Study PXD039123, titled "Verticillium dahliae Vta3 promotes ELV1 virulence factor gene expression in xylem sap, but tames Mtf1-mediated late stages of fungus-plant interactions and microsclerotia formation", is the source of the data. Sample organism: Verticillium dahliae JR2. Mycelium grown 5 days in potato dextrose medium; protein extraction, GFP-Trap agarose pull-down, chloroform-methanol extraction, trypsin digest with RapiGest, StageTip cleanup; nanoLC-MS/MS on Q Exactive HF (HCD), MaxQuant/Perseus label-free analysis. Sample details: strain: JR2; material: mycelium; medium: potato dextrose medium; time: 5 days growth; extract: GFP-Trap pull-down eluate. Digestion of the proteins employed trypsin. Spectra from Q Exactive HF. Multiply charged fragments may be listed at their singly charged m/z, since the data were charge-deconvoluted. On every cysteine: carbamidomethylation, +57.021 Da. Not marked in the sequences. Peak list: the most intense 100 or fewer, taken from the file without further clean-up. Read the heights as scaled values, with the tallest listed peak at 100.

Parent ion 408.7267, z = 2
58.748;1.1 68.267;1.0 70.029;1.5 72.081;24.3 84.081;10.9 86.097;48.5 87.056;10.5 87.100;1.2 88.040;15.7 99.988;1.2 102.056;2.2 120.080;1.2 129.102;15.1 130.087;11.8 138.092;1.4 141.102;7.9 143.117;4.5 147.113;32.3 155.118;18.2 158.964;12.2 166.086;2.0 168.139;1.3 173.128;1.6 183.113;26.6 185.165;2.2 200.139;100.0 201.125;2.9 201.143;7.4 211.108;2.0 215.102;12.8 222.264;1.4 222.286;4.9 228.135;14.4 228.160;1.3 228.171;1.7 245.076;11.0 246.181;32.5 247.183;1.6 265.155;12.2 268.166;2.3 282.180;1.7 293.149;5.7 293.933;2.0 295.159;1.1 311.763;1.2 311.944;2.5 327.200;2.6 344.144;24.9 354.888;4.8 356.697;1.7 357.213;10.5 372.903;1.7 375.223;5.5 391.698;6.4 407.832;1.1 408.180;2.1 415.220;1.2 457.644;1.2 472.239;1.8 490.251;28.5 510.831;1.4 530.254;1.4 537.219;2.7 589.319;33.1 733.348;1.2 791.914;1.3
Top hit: NLVDEVK (confidence 98%)
PTMs: none
Elemental formula: C35H61N9O13
Calculated monoisotopic mass: 815.4389 Da
Precursor mass error: -0.0 ppm
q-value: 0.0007
Order not shown by the fragments: N1-L2
Assignments: 72.081 -> V immonium, 84.081 -> K-NH3 immonium, 86.097 -> L/I immonium, 87.056 -> a1, 87.100 -> L/I immonium iso1, 88.040 -> D immonium, 102.056 -> E immonium, 129.102 -> y1-H2O, 130.087 -> y1-NH3, 147.113 -> y1, 200.139 -> a2, 201.143 -> a2 iso1, 211.108 -> b2-NH3, 215.102 -> internal VD, 228.135 -> b2, 228.171 -> y2-H2O, 245.076 -> internal DE, 246.181 -> y2, 247.183 -> y2 iso1, 295.159 -> y5²⁺, 327.200 -> b3, 344.144 -> internal VDE, 357.213 -> y3-H2O, 375.223 -> y3, 472.239 -> y4-H2O, 490.251 -> y4, 589.319 -> y5